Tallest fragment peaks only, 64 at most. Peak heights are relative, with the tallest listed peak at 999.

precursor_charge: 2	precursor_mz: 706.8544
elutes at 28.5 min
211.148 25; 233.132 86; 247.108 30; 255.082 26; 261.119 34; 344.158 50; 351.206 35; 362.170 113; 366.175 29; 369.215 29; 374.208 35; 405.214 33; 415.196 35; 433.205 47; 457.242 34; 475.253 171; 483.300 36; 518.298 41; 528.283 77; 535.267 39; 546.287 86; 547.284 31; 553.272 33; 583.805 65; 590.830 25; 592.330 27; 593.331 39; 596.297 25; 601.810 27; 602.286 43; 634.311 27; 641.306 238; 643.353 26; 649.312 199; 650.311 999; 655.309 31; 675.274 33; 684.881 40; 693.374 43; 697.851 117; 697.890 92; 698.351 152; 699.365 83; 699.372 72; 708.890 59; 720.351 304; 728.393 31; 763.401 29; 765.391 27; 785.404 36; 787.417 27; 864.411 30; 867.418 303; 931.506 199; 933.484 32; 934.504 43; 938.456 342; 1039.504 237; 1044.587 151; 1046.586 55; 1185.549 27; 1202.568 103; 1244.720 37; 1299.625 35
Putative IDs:
  LPYTAFANSDSVK - 99%
Chemical formula: C64H97N15O21; Calculated mass: 1411.6983 Da; Error: -2.9 ppm; Intensity explained: 67%; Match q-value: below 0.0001; Residues the ladder does not order: S9-K13
Fragment assignments:
b2	211.148
int(PYT-H2O)	344.158
int(PYT)	362.170
b3	374.208
int(PYTA)	433.205
b4-H2O	457.242
b4	475.253
a5	518.298
b5-H2O	528.283
y5	535.267
b5	546.287
y12-H2O 2+	641.306
y6	649.312
y12 2+	650.311
prec-H2O 2+	697.851
prec-NH3 2+	698.351
y7	720.351
y8	867.418
y9	938.456
y10	1039.504
y11-NH3	1185.549
y11	1202.568
y12	1299.625

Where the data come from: The sample was prepared from Flavobacterium sp. F52. Sample details: strain: DSM2064 (UW101); material: whole cells; medium: minimal A medium with xyloglucan. Digestion was done with trypsin. What were the spectra measured on? Orbitrap Fusion.